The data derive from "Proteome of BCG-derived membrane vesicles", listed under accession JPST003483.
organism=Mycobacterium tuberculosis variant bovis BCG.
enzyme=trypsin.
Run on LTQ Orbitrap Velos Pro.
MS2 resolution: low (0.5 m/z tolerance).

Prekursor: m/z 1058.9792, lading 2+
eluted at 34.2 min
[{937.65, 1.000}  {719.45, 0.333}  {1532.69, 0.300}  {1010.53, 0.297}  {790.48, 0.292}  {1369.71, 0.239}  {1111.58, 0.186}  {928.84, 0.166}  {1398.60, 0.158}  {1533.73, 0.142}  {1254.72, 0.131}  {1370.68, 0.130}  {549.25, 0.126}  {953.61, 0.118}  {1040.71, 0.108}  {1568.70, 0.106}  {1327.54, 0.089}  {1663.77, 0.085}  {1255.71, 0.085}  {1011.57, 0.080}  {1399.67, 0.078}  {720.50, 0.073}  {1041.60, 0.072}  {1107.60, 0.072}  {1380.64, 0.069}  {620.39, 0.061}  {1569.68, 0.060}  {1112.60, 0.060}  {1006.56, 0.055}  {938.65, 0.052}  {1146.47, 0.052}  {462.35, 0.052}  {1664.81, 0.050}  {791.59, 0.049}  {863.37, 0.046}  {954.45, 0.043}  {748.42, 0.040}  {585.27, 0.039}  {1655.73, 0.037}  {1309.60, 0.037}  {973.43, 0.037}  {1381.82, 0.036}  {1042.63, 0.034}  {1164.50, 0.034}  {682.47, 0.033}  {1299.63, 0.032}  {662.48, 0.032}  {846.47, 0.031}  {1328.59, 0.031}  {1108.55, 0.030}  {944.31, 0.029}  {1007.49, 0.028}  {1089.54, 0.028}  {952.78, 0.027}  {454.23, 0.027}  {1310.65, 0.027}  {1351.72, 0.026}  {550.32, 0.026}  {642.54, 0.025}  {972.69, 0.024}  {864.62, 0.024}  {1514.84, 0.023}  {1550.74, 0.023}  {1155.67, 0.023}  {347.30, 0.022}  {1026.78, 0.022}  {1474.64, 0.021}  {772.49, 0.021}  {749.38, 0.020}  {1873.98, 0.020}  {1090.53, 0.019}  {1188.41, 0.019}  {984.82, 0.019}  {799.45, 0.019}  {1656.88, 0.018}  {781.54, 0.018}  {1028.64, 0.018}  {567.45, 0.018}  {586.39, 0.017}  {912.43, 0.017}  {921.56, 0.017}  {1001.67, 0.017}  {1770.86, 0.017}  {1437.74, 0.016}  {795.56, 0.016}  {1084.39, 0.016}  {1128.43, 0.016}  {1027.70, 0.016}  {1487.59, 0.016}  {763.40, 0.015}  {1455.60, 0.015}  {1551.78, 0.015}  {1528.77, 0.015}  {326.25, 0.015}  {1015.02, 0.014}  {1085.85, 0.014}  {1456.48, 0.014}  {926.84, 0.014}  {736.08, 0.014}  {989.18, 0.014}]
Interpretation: DGAPLMYDE[Methyl]TGYAGLSDTAR (good, 90%)
Modifications: methylation on E9
Molecular formula: C90H137N23O34S
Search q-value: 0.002
Source protein: Glutamine synthetase (glnA1, P9WN39)
Residues the ladder does not order: D1-A3, P4-L5, T18-R20
Peaks accounted for: y3 at 347.30 | y4 at 462.35 | y5 at 549.25 | y6 at 662.48 | y7 at 719.45 | y8 at 790.48 | y9 at 953.61 | y10 at 1010.53 | y11 at 1111.58 | y12 at 1254.72 | y13 at 1369.71 | y14 at 1532.69 | y15 at 1663.77 | y17^2+ at 937.65 | b5 at 454.23 | b6 at 585.27 | b7 at 748.42 | b8 at 863.37 | b9 at 1006.56 | b10 at 1107.60 | b11 at 1164.50 | b12 at 1327.54 | b13 at 1398.60 | b15 at 1568.70 | b16 at 1655.73 | y8-H2O at 772.49 | y13-H2O at 1351.72 | y14-H2O at 1514.84 | b10-H2O at 1089.54 | b11-H2O at 1146.47 | b12-H2O at 1309.60 | b13-H2O at 1380.64 | b15-H2O at 1550.74 | a12 at 1299.63 | y5 M+1 at 550.32 | b6 M+1 at 586.39 | b7 M+1 at 749.38 | y8 M+1 at 791.59 | y9 M+1 at 954.45 | b9 M+1 at 1007.49 | y10 M+1 at 1011.57 | b10-H2O M+1 at 1090.53 | b10 M+1 at 1108.55 | y11 M+1 at 1112.60 | y12 M+1 at 1255.71 | b12-H2O M+1 at 1310.65 | b12 M+1 at 1328.59 | y13 M+1 at 1370.68 | b13-H2O M+1 at 1381.82 | b13 M+1 at 1399.67 | y14 M+1 at 1533.73 | b15-H2O M+1 at 1551.78 | b15 M+1 at 1569.68 | b16 M+1 at 1656.88 | y15 M+1 at 1664.81